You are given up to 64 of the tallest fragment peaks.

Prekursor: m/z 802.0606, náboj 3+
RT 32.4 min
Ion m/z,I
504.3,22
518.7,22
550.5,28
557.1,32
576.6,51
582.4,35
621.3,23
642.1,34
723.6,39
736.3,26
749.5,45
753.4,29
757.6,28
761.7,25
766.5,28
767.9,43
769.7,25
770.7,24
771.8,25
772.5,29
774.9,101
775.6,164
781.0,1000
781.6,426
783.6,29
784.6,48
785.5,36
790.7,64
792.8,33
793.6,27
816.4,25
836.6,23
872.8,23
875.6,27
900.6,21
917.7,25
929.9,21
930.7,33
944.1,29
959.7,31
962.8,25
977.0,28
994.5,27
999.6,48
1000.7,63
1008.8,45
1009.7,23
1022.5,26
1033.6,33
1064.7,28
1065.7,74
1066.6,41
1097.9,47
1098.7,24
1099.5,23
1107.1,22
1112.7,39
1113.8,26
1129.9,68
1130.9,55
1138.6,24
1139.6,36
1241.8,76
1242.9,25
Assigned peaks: 749.5 (b6), 775.6 (y12-H2O^2), 836.6 (b7), 917.7 (y7), 1064.7 (y8), 1112.7 (b9), 1113.8 (b9 M+1), 1241.8 (b10), 1242.9 (b10 M+1)
Sequence: LFRFANSYLEVM[+15.9949]NERENQK, probability 99%
Modifications: oxidation on M12
Formula: C105H162N30O33S
Precursor error: -1.7 ppm
Matched intensity: 12%
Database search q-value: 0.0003
From protein: Uncharacterized protein YjlC (yjlC, O34633)
Location: 122-140
Species: Bacillus subtilis
Precursor neutral mass: 2403.160 Da
Order taken from the database: L1-N6, Y8-L9, N13-K19

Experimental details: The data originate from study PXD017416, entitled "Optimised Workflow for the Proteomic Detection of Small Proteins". Sample: Bacillus subtilis subsp. subtilis str. 168. The digestion used trypsin. Frag. method: CID. Fragment masses are of low resolution, good to about 0.5 m/z.